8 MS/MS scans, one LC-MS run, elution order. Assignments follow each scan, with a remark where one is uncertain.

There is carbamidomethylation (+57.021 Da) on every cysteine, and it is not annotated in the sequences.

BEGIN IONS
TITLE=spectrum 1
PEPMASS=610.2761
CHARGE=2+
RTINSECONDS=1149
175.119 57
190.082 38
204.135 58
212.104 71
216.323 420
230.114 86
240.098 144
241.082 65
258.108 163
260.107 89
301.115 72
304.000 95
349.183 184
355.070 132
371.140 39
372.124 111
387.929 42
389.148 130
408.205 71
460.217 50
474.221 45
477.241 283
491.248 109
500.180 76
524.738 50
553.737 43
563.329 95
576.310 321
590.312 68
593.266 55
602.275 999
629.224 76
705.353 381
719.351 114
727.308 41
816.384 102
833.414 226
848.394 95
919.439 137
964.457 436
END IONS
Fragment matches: 204.135 [y2] | 491.248 [y5] | 590.312 [y6] | 719.351 [y7] | 848.394 [y8] | 919.439 [y9] | 460.217 [y9++] | 301.115 [b3] | 474.221 [y5-NH3]
Peptide matches:
1. DGQAEEVATN[Deamidated]GK, probability 0.85
Matched intensity: 13%

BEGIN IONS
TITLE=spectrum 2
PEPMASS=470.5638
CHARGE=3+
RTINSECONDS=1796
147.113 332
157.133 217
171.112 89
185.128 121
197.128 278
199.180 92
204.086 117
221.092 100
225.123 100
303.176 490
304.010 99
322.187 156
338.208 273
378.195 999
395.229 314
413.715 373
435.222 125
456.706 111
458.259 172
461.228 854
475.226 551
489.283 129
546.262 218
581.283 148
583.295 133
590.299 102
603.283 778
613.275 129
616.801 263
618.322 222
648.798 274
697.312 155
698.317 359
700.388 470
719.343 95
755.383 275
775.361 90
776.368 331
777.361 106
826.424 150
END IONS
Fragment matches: no assignments
Peptide matches: unidentified

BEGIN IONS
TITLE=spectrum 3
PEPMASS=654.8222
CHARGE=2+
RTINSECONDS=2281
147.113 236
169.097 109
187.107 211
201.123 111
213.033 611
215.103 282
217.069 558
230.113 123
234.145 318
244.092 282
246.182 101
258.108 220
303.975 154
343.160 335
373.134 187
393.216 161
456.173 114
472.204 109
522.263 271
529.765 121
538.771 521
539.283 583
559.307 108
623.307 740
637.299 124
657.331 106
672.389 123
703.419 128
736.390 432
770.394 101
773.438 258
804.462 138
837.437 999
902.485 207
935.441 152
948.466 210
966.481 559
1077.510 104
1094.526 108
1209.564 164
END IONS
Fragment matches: 147.113 [y1] | 246.182 [y2] | 393.216 [y3] | 522.263 [y4] | 623.307 [y5] | 736.390 [y6] | 837.437 [y7] | 966.481 [y8] | 1209.564 [y10] | 215.103 [b2] | 343.160 [b3] | 472.204 [b4] | 559.307 [y5-CH4SO] | 672.389 [y6-CH4SO] | 773.438 [y7-CH4SO] | 902.485 [y8-CH4SO] | 948.466 [y8-H2O] | 1077.510 [y9-NH3] | 538.771 [y9-H2O++] | 187.107 [a2] | 230.113 [int(QE-CO)] | 244.092 [int(DQ)] | 258.108 [int(QE)] | 373.134 [int(DQE)]
Peptide matches:
1. VDQETLTEM[Oxidation]VK, probability 0.99
Matched intensity: 66%

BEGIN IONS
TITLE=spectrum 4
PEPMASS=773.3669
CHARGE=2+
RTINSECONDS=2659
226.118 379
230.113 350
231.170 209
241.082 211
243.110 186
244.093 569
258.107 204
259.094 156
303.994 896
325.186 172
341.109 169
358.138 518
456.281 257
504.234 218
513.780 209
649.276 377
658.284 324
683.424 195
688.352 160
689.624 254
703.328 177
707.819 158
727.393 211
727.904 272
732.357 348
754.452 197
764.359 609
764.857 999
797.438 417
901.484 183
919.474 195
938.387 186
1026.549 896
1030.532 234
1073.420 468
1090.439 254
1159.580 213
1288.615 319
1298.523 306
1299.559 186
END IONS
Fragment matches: 231.170 [y2] | 456.281 [y4] | 683.424 [y6] | 754.452 [y7] | 901.484 [y8] | 1030.532 [y9] | 1159.580 [y10] | 1288.615 [y11] | 258.107 [b2] | 1090.439 [b9] | 658.284 [b11++] | 707.819 [b12++] | 241.082 [b2-NH3] | 1073.420 [b9-NH3] | 1298.523 [b11-NH3] | 649.276 [b11-H2O++] | 230.113 [a2] | 764.359 [precursor-H2O++] | 764.857 [precursor-NH3++] | 226.118 [int(PQ)] | 259.094 [int(EE)] | 325.186 [int(PQV)]
Peptide matches:
1. QEEEEM[Oxidation]ARAPQVL, probability 0.99
Matched intensity: 53%

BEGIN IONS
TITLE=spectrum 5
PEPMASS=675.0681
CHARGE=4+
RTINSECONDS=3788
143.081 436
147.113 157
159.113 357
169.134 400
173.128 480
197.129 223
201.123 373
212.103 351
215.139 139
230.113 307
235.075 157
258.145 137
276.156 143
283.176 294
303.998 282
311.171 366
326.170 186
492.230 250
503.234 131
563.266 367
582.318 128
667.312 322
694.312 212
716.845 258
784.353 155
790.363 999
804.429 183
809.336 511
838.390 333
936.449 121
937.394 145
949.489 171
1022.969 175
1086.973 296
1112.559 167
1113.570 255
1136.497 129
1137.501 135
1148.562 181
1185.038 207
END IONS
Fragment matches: 147.113 [y1] | 276.156 [y2] | 492.230 [y4] | 563.266 [y5] | 694.312 [y6] | 809.336 [y7] | 937.394 [y8] | 1086.973 [y18++] | 1185.038 [y20++] | 790.363 [y20+++] | 143.081 [b2] | 230.113 [b3] | 258.145 [y2-H2O] | 212.103 [b3-H2O] | 311.171 [b4-H2O] | 936.449 [b17-NH3++] | 169.134 [int(VP-CO)] | 173.128 [int(LS-CO)] | 197.129 [int(VP)] | 201.123 [int(LS)] | 326.170 [int(PVE)]
Peptide matches:
1. AASVPVEFQEHHLSEVQN[Deamidated]MASEEK, probability 0.98
Matched intensity: 63%

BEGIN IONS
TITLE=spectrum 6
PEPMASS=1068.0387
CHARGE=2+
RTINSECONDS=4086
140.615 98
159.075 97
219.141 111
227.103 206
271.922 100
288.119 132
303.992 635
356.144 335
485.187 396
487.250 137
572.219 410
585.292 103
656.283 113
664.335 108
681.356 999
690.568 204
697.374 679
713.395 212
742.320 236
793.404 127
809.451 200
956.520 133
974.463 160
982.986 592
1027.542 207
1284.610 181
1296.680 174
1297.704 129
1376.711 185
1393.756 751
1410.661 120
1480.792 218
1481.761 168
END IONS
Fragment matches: 487.250 [y5] | 681.356 [y7] | 809.451 [y8] | 956.520 [y9] | 1027.542 [y10] | 1296.680 [y13] | 1393.756 [y14] | 697.374 [y14++] | 1480.792 [y15] | 982.986 [y19++] | 742.320 [b7] | 664.335 [y7-NH3] | 1376.711 [y14-NH3] | 974.463 [y19-NH3++] | 227.103 [int(PE)] | 356.144 [int(PEE)] | 485.187 [int(PEEE)] | 572.219 [int(PEEES)]
Peptide matches:
1. AVPEEESPPTAAFKPPPSLGN, probability 0.90
Matched intensity: 71%

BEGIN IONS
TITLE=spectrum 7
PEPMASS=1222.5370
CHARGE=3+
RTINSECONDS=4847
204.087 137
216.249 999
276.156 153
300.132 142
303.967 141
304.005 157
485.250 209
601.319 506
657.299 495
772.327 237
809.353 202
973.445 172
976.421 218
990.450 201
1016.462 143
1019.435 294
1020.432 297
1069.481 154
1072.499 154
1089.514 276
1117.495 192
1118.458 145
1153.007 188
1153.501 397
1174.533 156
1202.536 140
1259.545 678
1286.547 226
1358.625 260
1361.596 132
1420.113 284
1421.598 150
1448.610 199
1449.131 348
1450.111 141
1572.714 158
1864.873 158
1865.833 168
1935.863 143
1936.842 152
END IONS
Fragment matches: 485.250 [y3] | 657.299 [y5] | 772.327 [y6] | 976.421 [y8] | 1019.435 [y19++] | 1153.007 [y22++] | 1286.547 [y25++] | 1420.113 [y28++] | 1448.610 [y29++] | 1361.596 [b16] | 809.353 [b10-H2O] | 1020.432 [b12-NH3] | 1174.533 [b14-NH3] | 1153.501 [y22++ iso1]
Peptide matches:
1. GSQGSQGPAGP[Oxidation]PGPP[Oxidation]GP[Oxidation]PGP[Oxidation]PGPSGGGYEFGFDGDFYR, probability 0.05
2. GSQGSQGPAGPP[Oxidation]GP[Oxidation]PGP[Oxidation]PGP[Oxidation]PGPSGGGYEFGFDGDFYR, probability 0.05
3. GSQGSQGPAGP[Oxidation]PGP[Oxidation]PGPP[Oxidation]GP[Oxidation]PGPSGGGYEFGFDGDFYR, probability 0.05
4. GSQGSQGPAGP[Oxidation]PGP[Oxidation]PGP[Oxidation]PGPP[Oxidation]GPSGGGYEFGFDGDFYR, probability 0.05
The site of the modification is ambiguous.

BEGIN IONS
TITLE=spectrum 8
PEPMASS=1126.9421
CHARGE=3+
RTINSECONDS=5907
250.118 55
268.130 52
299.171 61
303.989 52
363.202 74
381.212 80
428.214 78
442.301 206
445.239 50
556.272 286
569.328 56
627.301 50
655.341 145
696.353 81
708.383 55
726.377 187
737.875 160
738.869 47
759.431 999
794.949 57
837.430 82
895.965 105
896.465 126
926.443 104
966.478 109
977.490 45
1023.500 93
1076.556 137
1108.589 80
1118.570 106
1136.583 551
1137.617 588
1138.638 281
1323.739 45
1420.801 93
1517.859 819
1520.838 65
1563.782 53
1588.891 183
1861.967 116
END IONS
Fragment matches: 442.301 [y4] | 569.328 [y11++] | 1323.739 [y13] | 1420.801 [y14] | 1517.859 [y15] | 759.431 [y15++] | 1588.891 [y16] | 794.949 [y16++] | 708.383 [b7] | 837.430 [b8] | 966.478 [b9] | 1023.500 [b10] | 1136.583 [b11] | 1563.782 [b16] | 1861.967 [b19] | 1118.570 [b11-H2O] | 1108.589 [a11] | 299.171 [int(AQV)] | 381.212 [int(PPSV)] | 428.214 [int(PSTAA)] | 556.272 [int(PSTAAQ)] | 627.301 [int(PLDTAE)]
Peptide matches:
1. PLPLDTAEEGLPSTAAQVAPPSVPGLEAEVPVVK, probability 0.90
Matched intensity: 64%

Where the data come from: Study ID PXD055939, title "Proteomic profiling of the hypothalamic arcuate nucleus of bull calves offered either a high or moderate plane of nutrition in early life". The biological source of the sample is Bos taurus. Sample conditions: material: hypothalamic arcuate nucleus. Protein cleavage by trypsin. Tandem mass spectra were obtained on Q Exactive HF by means of HCD fragmentation.